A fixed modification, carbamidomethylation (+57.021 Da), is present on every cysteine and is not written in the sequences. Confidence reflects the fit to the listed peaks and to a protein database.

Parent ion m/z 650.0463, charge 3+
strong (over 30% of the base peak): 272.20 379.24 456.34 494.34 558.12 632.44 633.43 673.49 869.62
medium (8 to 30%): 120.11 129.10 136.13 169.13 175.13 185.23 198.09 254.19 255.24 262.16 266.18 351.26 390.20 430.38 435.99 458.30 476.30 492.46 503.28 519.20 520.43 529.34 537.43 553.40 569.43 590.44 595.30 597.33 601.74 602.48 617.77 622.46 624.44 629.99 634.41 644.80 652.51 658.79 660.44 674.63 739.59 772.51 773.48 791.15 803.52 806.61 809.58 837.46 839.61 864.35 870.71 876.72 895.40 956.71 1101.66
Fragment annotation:
175.13	y1
254.19	b3-H2O
262.16	y2
272.20	b3
351.26	b4-H2O
456.34	b5
503.28	y5
537.43	b6-H2O
602.48	y6
673.49	y7
674.63	y7+i
772.51	y8
869.62	y9
870.71	y9+i
956.71	y10
Ranked matches:
1. ASLPSVGPGLLSPVAVAAVSR (prob. 99%)
PTMs: none
Molecular formula: C87H150N24O26
Calculated mass: 1947.1153 Da
Cleavages seen: 10 of 20
Protein's organism: Toxoplasma gondii
Observed mass: 1947.117 Da
Order not shown by the fragments: A1-L3, P4-S5, V6-L11, A17-V19

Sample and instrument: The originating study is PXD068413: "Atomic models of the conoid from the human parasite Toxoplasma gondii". Sampled organism(s): Toxoplasma gondii. Peptides were generated by digestion with trypsin. Run on Orbitrap Eclipse. The fragment scans are low resolution (about ±0.5 m/z).